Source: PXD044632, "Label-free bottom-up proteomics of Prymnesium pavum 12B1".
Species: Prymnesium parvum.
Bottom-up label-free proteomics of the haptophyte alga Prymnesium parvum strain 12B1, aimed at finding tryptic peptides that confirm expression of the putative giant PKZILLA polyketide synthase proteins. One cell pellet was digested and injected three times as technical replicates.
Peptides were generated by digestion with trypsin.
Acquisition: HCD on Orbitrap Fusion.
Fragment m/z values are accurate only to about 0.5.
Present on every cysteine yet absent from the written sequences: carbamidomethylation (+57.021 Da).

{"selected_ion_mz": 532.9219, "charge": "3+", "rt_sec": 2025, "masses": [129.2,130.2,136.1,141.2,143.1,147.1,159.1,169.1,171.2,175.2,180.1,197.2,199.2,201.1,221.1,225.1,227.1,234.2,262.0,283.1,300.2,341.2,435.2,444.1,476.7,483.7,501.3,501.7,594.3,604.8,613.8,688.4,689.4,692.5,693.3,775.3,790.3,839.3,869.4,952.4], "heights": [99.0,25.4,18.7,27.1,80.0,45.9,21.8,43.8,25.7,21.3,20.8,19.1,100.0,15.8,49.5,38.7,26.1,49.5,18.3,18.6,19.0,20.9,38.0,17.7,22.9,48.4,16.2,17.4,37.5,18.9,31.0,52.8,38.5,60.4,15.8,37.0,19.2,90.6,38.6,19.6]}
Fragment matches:
* 175.2 = y1
* 262.0 = y2
* 688.4 = y6
* 613.8 = y11^2+
* 692.5 = y13^2+
* 143.1 = b2
* 283.1 = b4-18
* 790.3 = b9-18
Proposed sequence: AAASAPSDHTPSLESR
Assignment confidence: 0.90
Molecular formula: C65H105N21O26 | Mass error: -6.3 ppm | Intensity explained: 21% | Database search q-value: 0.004 | Protein: RRM domain-containing protein (AB1Y20_012878, A0AB34IJ44) | Residues: 263-278 | Precursor neutral mass: 1595.744 Da